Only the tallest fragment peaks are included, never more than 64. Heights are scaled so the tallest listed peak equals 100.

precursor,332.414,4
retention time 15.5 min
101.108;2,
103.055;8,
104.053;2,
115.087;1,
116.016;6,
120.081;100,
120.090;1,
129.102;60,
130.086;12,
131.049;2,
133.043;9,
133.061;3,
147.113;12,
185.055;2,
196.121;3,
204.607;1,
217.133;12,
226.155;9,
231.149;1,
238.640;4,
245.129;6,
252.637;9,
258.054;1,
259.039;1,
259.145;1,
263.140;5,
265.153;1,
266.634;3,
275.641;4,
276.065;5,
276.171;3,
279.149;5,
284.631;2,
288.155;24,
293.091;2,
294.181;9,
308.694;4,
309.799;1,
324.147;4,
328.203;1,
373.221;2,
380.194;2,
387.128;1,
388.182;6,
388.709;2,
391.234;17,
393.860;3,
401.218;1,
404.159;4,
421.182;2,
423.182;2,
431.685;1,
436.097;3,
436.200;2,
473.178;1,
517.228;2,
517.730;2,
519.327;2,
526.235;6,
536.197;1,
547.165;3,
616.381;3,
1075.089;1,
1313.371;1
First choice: FKC[+57.0215]DC[+57.0215]PKPFK
Estimated confidence: very high
Formula: C60H91N15O15S2
Calculated monoisotopic mass: 1325.6260 Da
Share of listed intensity explained: 72%
Bond coverage: 9 of 9
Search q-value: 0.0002
Protein match: trypsin (habp2, A0A1S3N3C0)
Position in protein: 102-111
Taxon: Salmo salar
Precursor neutral mass: 1325.627 Da
Fragment matches: K immonium at 101.108, F immonium at 120.081, y1-H2O at 129.102, y1-NH3 at 130.086, C(cam) immonium at 133.043, y1 at 147.113, y3++ at 196.121, internal PF-CO at 217.133, internal PK at 226.155, internal PF at 245.129, b2-NH3 at 259.145, internal C[+57.0215]D at 276.065, b2 at 276.171, y2 at 294.181, y5++ at 308.694, y3-H2O at 373.221, y6-NH3++ at 380.194, y6++ at 388.709, y3 at 391.234, y9+++ at 393.860, internal KC[+57.0215]D at 404.159, internal C[+57.0215]DC[+57.0215] at 436.097, b3 at 436.200, b8++ at 517.228, y8-NH3++ at 517.730, y4 at 519.327, y8++ at 526.235, y5 at 616.381

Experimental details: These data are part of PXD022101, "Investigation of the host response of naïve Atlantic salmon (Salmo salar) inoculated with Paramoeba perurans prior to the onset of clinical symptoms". Organism(s): Salmo salar. Enzymatic digestion was performed using trypsin. Instrument: Q Exactive; fragmentation: HCD.